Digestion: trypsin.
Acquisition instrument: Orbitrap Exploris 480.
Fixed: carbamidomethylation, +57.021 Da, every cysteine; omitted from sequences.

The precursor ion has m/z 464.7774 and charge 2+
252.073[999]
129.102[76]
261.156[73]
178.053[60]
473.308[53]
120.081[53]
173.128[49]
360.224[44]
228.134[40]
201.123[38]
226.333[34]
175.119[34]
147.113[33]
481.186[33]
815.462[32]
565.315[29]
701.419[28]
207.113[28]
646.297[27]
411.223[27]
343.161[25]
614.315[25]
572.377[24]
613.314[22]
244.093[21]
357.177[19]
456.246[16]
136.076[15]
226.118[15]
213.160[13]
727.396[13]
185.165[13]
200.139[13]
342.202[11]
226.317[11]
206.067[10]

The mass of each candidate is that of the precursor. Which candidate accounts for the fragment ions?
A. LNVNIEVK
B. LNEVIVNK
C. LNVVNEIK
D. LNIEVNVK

LNEVIVNK, option B.

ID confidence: very strong, 99%
Fragment assignments:
129.10: y1-H2O
261.16: y2
473.31: y4
360.22: y3
228.13: b2
147.11: y1
815.46: y7
701.42: y6
572.38: y5
357.18: b3
456.25: b4
200.14: a2